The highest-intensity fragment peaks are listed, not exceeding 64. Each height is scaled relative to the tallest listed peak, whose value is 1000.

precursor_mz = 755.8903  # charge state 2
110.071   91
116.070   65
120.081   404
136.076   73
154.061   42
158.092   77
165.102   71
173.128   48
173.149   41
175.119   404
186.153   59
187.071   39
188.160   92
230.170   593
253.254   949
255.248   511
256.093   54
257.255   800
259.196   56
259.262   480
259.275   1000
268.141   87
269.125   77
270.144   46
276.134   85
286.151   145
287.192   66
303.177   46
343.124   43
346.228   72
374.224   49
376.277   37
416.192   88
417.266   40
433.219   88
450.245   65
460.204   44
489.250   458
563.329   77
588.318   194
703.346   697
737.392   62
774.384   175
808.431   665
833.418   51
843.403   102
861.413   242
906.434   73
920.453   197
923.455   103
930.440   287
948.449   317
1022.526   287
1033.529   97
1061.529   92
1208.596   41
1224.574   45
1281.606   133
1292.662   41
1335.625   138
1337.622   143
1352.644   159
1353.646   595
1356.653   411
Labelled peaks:
- y1, 175.119
- y2, 303.177
- y3, 450.245
- y4, 563.329
- y6, 737.392
- y7, 808.431
- y8, 923.455
- y9, 1022.526
- y11, 1224.574
- b1, 287.192
- b2, 374.224
- b3, 489.250
- b4, 588.318
- b5, 703.346
- b6, 774.384
- b7, 861.413
- b8, 948.449
- b9, 1061.529
- b10, 1208.596
- y1-NH3, 158.092
- y2-NH3, 286.151
- y3-NH3, 433.219
- y8-NH3, 906.434
- b7-H2O, 843.403
- b8-H2O, 930.440
- a1, 259.196
- a2, 346.228
- a7, 833.418
- a8, 920.453
- a9, 1033.529
- internal-DA, 187.071
- internal-FQ, 276.134
- imm F, 120.081
- cleaved tag, 230.170
Peptide: [TMT6plex]-GSDVDASSLFQR (confidence 99%)
Modified residues: a TMT 6/10/11-plex tag on the N-terminus; Chemical formula: C61[13C]4H104N17[15N]O23; Mass error: +2.3 ppm; Bond coverage: 11 of 11; Order not fixed by the main ion series: none

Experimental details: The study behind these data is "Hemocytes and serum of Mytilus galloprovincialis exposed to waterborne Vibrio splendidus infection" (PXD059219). Derived from Mytilus galloprovincialis. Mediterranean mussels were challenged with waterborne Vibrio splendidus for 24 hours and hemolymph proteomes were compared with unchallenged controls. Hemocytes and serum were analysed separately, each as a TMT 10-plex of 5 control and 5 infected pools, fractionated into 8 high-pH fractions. Experimental condition: run type: fraction series; material: hemocytes; tmt mix: 5 control and 5 Vibrio splendidus infected pools; fraction: high pH fraction 4. The digesting enzyme was trypsin. Spectrometer: LTQ Orbitrap Elite.